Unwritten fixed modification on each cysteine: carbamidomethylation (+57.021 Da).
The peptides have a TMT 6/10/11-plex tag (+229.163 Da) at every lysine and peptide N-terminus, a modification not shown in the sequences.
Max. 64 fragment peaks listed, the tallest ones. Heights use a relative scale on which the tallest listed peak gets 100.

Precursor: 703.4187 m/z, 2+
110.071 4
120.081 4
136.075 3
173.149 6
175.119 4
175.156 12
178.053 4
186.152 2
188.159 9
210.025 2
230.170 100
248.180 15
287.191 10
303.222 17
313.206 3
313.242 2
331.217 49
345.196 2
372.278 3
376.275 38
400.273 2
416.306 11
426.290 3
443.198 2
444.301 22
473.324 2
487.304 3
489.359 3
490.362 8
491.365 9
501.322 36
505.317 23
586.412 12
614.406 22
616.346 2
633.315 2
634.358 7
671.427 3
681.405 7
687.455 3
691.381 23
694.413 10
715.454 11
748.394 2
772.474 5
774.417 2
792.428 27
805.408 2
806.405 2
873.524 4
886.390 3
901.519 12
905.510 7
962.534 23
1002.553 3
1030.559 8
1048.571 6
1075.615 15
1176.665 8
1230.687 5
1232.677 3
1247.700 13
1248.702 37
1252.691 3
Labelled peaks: y1 (376.275), y2 (505.317), y3 (634.358), y4 (691.381), y5 (792.428), y6 (905.510), y7 (962.534), y8 (1075.615), b1 (331.217), b2 (444.301), b3 (501.322), b4 (614.406), b5 (715.454), b6 (772.474), b7 (901.519), b8 (1030.559), y2-H2O (487.304), y3-H2O (616.346), y5-H2O (774.417), b2-H2O (426.290), a1 (303.222), a2 (416.306), a3 (473.324), a4 (586.412), a5 (687.455), a7 (873.524), parent-H2O++ (694.413), intact tag (230.170)
Possible identities:
#1 TLGLTGEEK, high, 99%
PTMs: only the fixed ones; Formula: C56[13C]8H110N12[15N]2O20; Calculated monoisotopic mass: 1404.8230 Da; Precursor neutral mass: 1404.823 Da

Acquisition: The proteins had been digested by trypsin.